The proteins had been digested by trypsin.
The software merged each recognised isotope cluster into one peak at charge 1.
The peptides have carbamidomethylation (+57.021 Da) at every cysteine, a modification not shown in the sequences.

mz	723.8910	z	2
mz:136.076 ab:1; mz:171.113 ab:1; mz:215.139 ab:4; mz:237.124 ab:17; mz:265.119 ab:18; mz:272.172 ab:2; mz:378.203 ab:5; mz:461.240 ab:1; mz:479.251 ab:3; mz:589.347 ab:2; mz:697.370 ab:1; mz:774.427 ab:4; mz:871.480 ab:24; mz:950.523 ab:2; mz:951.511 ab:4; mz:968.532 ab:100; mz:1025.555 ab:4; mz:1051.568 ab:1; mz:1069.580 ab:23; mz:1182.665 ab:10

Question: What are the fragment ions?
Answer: 136.076 is immonium Y, 215.139 is int. IT, 237.124 is a(2), 265.119 is b(2), 272.172 is y(2), 378.203 is b(3), 461.240 is b(4)-18, 479.251 is b(4), 589.347 is y(5), 774.427 is y(7), 871.480 is y(8), 951.511 is y(9)-17, 968.532 is y(9), 1051.568 is y(10)-18, 1069.580 is y(10), 1182.665 is y(11)

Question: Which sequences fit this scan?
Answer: TYITPPGQGFLPR
Conf.: very high, 99%

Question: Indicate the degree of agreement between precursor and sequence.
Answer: Against the calculated m/z of 723.8906, the error is +0.5 ppm.